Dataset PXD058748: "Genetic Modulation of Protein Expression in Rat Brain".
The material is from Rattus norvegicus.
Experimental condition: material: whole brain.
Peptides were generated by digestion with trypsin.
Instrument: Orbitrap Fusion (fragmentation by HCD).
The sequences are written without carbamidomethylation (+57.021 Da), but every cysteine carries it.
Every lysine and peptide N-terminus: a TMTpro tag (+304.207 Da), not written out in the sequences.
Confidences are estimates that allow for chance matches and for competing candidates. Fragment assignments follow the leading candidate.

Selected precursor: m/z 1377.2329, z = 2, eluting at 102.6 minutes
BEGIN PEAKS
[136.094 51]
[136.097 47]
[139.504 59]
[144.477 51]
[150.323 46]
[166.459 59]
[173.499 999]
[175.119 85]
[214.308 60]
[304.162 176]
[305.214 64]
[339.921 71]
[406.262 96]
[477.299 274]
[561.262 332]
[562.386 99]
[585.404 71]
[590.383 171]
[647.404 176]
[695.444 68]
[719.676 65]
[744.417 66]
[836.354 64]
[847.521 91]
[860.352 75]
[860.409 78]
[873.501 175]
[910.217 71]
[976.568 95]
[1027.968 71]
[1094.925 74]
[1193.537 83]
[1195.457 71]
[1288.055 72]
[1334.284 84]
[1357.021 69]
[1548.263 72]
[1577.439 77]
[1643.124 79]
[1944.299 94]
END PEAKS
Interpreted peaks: y1+ +R = 175.119, y2+ +E = 304.162, y4+ +QE = 561.262, y7+ +AID = 860.409, b1+ +T = 406.262, b2+ +A = 477.299, b3+ +L = 590.383, b4+ +G = 647.404, b6+ +IS = 847.521, b7+ +E = 976.568, a3+ = 562.386, tag ion = 305.214
Interpretation: TALGISELTVTDLFQAIDQEER (90%)
Chemical formula: C114[13C]7H198N28[15N]2O42; Calculated mass: 2752.4455 Da; Share of listed intensity explained: 37%; Measured neutral mass: 2752.451 Da; Order not fixed by the main ion series: I5-S6, L8-Q15, A16-D18, Q19-E20